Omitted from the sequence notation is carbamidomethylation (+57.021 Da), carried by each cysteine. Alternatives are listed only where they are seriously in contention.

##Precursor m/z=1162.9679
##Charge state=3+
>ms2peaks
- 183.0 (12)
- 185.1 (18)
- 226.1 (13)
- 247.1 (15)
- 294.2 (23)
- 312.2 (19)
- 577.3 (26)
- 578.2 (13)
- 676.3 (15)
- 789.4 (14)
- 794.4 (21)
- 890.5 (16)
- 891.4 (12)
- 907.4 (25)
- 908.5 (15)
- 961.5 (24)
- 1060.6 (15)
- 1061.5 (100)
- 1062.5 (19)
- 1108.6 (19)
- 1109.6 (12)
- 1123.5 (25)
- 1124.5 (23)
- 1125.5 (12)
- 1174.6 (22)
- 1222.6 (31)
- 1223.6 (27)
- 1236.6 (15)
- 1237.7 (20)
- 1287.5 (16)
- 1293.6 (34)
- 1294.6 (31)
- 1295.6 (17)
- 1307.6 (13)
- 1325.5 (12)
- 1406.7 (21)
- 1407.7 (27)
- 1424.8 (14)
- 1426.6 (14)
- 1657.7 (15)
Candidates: no confident match
Precursor neutral mass: 3485.882 Da

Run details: The sample was taken from Homo sapiens. Data were collected on Orbitrap Fusion. The fragment scans are low resolution (about ±0.5 m/z).